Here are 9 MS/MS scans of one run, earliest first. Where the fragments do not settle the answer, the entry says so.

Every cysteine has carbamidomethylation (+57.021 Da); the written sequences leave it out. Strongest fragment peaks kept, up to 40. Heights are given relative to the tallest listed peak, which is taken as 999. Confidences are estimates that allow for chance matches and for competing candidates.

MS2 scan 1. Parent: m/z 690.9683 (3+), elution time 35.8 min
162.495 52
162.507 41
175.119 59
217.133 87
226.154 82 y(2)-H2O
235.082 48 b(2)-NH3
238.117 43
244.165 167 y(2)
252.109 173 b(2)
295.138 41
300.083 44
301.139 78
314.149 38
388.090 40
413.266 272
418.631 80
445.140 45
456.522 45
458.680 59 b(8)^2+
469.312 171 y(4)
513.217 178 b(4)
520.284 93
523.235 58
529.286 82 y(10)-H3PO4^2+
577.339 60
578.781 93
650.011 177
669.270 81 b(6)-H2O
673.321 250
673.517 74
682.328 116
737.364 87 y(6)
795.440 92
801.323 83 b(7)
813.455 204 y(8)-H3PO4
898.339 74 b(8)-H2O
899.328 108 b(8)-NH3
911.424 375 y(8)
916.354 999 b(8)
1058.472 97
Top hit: NHNFSSNDPFSSTS[Phospho]PKPK
Estimated confidence: moderate
Alternatives: NHNFSSNDPFSST[Phospho]SPKPK [very weak]; NHNFSSNDPFSS[Phospho]TSPKPK [very weak]
The site of the modification is ambiguous.

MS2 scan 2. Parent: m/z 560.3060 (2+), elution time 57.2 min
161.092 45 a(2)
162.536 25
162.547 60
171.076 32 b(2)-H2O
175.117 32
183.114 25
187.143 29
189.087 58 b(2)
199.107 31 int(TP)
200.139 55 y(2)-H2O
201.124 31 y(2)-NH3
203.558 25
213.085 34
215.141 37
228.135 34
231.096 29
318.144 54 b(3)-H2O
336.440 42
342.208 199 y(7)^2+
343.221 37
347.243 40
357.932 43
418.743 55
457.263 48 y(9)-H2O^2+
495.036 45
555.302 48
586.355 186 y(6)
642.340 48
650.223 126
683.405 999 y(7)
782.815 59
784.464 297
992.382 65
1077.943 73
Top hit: STFTPPALSAK
Estimated confidence: strong
PTMs: none | Theoretical neutral mass: 1118.5972 Da | Residues the ladder does not order: S1-T2, F3-T4, P6-K11

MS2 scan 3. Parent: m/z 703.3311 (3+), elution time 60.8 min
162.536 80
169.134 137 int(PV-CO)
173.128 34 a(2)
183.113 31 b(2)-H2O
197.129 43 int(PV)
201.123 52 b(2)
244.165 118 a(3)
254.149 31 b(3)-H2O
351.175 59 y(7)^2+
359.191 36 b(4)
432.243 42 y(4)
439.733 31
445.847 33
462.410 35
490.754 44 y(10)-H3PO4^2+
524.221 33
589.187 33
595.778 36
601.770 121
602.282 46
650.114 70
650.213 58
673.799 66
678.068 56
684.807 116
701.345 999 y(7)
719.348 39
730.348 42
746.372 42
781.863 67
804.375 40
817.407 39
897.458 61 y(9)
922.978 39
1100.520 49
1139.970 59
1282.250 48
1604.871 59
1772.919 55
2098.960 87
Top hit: VTASPVTSGETT[Phospho]PVPGDGVEK
Estimated confidence: strong
PTMs: phosphorylation on T12 | Theoretical neutral mass: 2106.9722 Da | Residues the ladder does not order: V1-T2, A3-S4, P5-T12, P13-V14, P15-D17, G18-K21

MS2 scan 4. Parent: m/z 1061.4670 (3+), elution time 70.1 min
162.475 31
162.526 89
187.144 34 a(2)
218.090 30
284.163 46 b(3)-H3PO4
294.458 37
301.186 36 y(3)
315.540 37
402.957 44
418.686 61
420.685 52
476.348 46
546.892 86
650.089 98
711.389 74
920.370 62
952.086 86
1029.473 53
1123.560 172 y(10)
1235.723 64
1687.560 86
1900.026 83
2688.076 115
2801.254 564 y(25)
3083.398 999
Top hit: TLS[Phospho]PGSHAEHEGKPYCNNPCYAALFGPK
Estimated confidence: very weak
Alternatives: T[Phospho]LSPGSHAEHEGKPYCNNPCYAALFGPK [very weak]
The site of the modification is ambiguous.

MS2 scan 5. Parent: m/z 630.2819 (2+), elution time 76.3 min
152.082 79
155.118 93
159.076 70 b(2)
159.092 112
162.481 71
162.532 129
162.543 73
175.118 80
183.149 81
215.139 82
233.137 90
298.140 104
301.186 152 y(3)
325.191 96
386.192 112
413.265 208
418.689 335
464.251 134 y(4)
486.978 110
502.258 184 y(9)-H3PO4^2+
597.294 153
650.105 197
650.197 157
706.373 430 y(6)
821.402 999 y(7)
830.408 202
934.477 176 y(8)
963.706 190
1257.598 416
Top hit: ASS[Phospho]LDELYGPK
Estimated confidence: strong
PTMs: phosphorylation on S3 | Theoretical neutral mass: 1258.5482 Da | Residues the ladder does not order: A1-S2, E6-L7, G9-K11

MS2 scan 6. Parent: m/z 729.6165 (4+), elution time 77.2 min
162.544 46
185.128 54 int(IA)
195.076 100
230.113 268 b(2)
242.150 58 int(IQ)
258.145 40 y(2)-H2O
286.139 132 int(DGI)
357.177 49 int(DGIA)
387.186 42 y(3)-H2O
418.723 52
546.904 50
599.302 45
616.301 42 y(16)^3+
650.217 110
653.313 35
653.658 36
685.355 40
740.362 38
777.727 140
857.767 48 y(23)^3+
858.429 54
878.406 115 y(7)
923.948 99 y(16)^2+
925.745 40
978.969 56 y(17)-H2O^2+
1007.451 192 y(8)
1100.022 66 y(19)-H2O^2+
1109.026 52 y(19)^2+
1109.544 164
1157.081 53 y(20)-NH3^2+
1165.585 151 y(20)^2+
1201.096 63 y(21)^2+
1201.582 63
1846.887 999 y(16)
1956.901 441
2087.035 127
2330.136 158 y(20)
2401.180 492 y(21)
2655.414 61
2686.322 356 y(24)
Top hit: TQDGIALEIQPLKSEEGVESEEKEEK
Estimated confidence: strong
PTMs: none | Theoretical neutral mass: 2914.4295 Da | Residues the ladder does not order: T1-Q2, G4-I5, E8-Q10, P11-V18, S20-K26

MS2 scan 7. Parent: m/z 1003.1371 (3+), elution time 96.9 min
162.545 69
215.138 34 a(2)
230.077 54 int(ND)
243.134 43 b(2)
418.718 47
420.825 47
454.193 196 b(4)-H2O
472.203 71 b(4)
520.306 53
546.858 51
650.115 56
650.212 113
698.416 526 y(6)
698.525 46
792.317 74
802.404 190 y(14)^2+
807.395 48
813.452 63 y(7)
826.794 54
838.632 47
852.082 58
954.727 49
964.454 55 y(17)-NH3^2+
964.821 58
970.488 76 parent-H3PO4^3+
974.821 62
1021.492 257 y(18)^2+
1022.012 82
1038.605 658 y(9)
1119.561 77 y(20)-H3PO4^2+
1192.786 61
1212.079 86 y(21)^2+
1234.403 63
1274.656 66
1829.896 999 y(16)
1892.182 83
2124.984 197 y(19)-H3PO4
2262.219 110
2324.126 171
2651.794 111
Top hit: ELNDISLT[Phospho]PDPEPSHEDPKDPIAIER
Estimated confidence: strong
Alternatives: ELNDIS[Phospho]LTPDPEPSHEDPKDPIAIER [very weak]
The site of the modification is ambiguous.
PTMs: phosphorylation on T8 | Theoretical neutral mass: 3006.3859 Da | Residues the ladder does not order: E1-L2, N3-D4, S6-T8, P9-D10, P11-E12, P13-D17, P18-K19, P21-R26

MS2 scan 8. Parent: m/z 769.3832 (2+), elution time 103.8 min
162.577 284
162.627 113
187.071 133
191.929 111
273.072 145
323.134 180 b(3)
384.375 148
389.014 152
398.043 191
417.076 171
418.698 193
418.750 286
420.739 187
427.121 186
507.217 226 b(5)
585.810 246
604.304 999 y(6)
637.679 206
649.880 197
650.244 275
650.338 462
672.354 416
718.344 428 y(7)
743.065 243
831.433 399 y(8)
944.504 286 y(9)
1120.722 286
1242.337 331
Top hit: [Gln->pyro-Glu]-QPNPSSLLNPSSSAR
Estimated confidence: strong
PTMs: cyclisation to pyroglutamate on the N-terminus | Theoretical neutral mass: 1536.7532 Da | Residues the ladder does not order: Q1-N3, P4-S5, P10-R15

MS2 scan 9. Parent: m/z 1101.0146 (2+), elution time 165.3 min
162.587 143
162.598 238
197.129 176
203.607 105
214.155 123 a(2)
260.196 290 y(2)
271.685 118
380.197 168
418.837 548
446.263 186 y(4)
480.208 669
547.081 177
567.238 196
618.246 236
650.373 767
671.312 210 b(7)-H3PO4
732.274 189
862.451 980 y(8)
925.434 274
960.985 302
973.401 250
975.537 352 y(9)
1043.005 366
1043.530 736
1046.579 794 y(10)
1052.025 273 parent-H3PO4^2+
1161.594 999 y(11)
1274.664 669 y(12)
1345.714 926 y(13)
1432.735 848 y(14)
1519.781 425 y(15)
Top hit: QLS[Phospho]EGSSSALDALSDTLADIK
Estimated confidence: moderate
Alternatives: QLSEGS[Phospho]SSALDALSDTLADIK [very weak]
The site of the modification is ambiguous.

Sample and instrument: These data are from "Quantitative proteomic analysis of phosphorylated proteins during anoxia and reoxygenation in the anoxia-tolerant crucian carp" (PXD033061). Sampled organism(s): Carassius carassius. Proteins were digested with trypsin. Which instrument? Q Exactive.